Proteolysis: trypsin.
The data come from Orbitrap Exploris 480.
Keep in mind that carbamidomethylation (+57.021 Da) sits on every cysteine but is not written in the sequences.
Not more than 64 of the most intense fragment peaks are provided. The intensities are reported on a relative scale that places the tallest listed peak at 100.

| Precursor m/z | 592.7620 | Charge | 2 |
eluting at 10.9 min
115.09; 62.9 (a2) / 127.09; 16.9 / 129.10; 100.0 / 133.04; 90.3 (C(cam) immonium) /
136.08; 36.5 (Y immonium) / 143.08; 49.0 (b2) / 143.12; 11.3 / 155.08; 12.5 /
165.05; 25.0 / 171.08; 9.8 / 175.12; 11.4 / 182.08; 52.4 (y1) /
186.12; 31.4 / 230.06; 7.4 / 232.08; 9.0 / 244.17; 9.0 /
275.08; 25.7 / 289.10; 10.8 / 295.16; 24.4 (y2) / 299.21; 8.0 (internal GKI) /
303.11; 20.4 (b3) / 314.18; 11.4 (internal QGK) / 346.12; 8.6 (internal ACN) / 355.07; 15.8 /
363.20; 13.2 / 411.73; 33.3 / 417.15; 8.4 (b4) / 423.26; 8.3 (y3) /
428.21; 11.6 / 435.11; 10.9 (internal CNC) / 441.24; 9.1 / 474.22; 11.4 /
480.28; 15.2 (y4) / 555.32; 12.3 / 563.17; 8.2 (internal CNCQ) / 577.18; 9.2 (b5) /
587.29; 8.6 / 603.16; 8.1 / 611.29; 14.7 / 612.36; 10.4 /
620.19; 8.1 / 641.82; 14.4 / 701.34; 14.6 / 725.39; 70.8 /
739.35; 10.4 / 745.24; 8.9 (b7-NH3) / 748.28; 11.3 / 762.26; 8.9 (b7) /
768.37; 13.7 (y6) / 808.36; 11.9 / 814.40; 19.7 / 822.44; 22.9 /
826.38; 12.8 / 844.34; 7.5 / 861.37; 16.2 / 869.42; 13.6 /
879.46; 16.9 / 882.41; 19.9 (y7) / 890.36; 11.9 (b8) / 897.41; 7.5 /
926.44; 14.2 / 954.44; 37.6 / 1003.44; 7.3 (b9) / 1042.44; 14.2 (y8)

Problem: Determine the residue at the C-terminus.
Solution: Y (tyrosine).

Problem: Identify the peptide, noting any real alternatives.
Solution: {"AACNCQGKIY": "99%"}

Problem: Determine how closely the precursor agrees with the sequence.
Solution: Since the calculated m/z is 592.7630, the error works out to -1.7 ppm.

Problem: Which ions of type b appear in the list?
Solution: b2, b3, b4, b5, b7, b8 and b9.

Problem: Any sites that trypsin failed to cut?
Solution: Yes, 1: after K8.

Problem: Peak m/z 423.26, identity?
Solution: m/z 423.26 represents y3, namely the last 3 residues (KIY), charge 1+.